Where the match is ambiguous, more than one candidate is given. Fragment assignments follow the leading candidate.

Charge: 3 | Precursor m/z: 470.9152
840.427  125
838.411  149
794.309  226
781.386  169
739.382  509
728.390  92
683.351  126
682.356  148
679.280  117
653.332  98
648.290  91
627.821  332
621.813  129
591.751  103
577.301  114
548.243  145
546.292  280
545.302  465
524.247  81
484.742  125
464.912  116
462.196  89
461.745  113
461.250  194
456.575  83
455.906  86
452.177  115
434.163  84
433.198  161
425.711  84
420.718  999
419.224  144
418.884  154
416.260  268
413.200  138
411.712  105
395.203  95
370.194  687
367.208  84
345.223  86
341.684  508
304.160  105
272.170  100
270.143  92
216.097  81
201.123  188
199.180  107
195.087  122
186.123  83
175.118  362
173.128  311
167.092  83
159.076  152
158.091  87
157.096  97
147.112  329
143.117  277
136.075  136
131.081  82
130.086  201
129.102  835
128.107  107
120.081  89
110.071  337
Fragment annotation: 110.071 imm(H), 129.102 a2, 157.096 b2, 158.091 y1-17, 175.118 y1, 304.160 y2, 418.884 y10^3, 433.198 y3, 464.912 prec-18^3, 484.742 y8^2, 546.292 y4, 577.301 y9^2, 627.821 y10^2, 683.351 y5, 728.390 b7
Possible sequences:
* GVTK(+57.02)AVDHIEER (good, 85%)
* something unlisted (speculative, 15%)
Modifications: carbamidomethylation on K4 | Calculated mass: 1409.7263 Da | Precursor error: -1.8 ppm | Bonds covered: 8 of 11 | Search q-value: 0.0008

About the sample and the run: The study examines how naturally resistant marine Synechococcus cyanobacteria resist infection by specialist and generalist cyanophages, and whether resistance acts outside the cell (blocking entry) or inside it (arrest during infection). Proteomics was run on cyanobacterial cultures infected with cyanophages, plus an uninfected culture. The sample: organism: Synechococcus; treatment: cyanophage infection. The protein sample was treated with trypsin for digestion. Measured on Q Exactive (HCD).